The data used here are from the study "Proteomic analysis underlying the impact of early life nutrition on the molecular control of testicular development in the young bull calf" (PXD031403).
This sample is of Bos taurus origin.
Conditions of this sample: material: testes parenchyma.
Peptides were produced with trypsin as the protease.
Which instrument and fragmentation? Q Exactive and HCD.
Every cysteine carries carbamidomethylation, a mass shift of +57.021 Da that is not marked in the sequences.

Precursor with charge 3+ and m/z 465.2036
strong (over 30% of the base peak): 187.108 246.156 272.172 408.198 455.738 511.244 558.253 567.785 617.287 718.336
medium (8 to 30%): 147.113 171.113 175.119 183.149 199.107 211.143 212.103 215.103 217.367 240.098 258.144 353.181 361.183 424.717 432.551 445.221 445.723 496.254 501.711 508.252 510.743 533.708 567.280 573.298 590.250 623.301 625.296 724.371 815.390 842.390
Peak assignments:
y1	147.113
a2	187.108
b2	215.103
y9-CH4SO++	501.711
y9++	533.708
y10-CH4SO++	558.253
y10++	590.250
Sequences that fit:
* DVLCM[Oxidation]GHAEM[Oxidation]AK | 90%
Chemical formula: C55H92N16O20S3
Mass error: +3.9 ppm
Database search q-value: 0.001
Source protein: 6-phosphogluconate dehydrogenase, decarboxylating (PGD, A0A3S5ZPM3)
Species: Bos taurus
Precursor neutral mass: 1392.589 Da